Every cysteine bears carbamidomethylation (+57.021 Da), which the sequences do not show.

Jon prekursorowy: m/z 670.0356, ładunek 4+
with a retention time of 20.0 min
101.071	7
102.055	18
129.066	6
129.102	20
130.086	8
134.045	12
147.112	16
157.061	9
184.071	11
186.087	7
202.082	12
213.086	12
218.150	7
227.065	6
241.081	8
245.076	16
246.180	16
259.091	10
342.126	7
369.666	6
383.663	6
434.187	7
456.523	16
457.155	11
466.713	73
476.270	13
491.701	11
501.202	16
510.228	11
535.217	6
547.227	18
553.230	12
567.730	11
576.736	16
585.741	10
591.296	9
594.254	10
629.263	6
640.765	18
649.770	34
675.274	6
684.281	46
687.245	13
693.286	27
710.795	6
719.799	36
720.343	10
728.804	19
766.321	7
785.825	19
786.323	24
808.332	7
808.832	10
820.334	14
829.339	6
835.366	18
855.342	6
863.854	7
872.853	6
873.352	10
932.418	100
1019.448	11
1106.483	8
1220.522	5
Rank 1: NDRDQHTDSTQSANSSPDEDTEVK picked at isotope +1 [0.90]
Molecular formula: C103H162N34O50; Backbone bonds with an ion: 19 of 23; From protein: Histone-lysine N-methyltransferase 2A (KMT2A, Q03164); Position in protein: 2377-2400; Protein's organism: Homo sapiens
Marked peaks: {"147.112": "y1", "246.180": "y2", "476.270": "y4", "591.296": "y5", "720.343": "y6", "835.366": "y7", "932.418": "y8", "466.713": "y8²⁺", "1019.448": "y9", "510.228": "y9²⁺", "1106.483": "y10", "1220.522": "y11", "501.202": "b4", "629.263": "b5", "766.321": "b6", "383.663": "b6²⁺", "434.187": "b7²⁺", "491.701": "b8²⁺", "535.217": "b9²⁺", "585.741": "b10²⁺", "649.770": "b11²⁺", "693.286": "b12²⁺", "728.804": "b13²⁺", "785.825": "b14²⁺", "829.339": "b15²⁺", "553.230": "b15³⁺", "872.853": "b16²⁺", "129.102": "y1-H2O", "130.086": "y1-NH3", "576.736": "b10-H2O²⁺", "640.765": "b11-H2O²⁺", "684.281": "b12-H2O²⁺", "719.799": "b13-H2O²⁺", "820.334": "b15-H2O²⁺", "863.854": "b16-H2O²⁺", "202.082": "a2", "186.087": "int AN", "213.086": "int PD", "227.065": "int DE-H2O", "245.076": "int DE", "342.126": "int PDE", "457.155": "int PDED", "687.245": "int PDEDTE", "101.071": "imm(Q)", "102.055": "imm(E)", "786.323": "b14²⁺ isotope", "873.352": "b16²⁺ isotope"}

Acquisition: Sample: Homo sapiens. Recorded for this sample: method: strong cation exchange fractionation; extract: strong cation exchange peptide fraction; fraction: SCX fraction 3. Proteolysis was carried out with trypsin. The peptide ions were fragmented by HCD.